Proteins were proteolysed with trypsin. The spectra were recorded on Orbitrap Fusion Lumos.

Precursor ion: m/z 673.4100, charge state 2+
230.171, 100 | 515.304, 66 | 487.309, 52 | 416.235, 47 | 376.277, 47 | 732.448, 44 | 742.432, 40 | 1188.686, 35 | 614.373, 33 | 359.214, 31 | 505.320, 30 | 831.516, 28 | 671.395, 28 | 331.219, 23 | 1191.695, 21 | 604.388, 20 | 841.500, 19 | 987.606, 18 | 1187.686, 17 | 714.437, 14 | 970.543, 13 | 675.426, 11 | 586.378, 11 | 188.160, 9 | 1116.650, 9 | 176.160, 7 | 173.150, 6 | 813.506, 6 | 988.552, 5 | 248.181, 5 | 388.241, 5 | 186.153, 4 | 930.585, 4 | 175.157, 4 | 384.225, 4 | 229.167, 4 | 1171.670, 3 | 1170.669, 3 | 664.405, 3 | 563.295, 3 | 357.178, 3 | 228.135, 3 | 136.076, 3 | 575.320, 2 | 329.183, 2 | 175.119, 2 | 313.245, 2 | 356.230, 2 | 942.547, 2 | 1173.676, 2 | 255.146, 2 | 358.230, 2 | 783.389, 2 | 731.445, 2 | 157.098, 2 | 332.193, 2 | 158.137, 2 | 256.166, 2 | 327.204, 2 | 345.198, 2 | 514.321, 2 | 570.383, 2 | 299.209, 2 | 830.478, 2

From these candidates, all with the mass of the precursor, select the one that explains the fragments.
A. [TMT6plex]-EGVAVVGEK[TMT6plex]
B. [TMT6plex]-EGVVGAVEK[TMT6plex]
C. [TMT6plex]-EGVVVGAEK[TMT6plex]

B, namely [TMT6plex]-EGVVGAVEK[TMT6plex].

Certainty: firm, 99%
Annotated peaks:
internal GV 157.10
internal VGA 228.14
cleaved tag 230.17
internal GVV 256.17
internal VVGA 327.20
a1+ 331.22
internal GAVE 357.18
b1+ 359.21
y1+ 376.28
a2+ 388.24
b2+ 416.24
a3+ 487.31
y2+ 505.32
b3+ 515.30
y3-H2O+ 586.38
y3+ 604.39
b4+ 614.37
precursor-H2O++ 664.41
b5+ 671.40
y4+ 675.43
y5-H2O+ 714.44
y5+ 732.45
b6+ 742.43
y6-H2O+ 813.51
y6+ 831.52
b7+ 841.50
y7+ 930.59
a8+ 942.55
b8+ 970.54
y8+ 987.61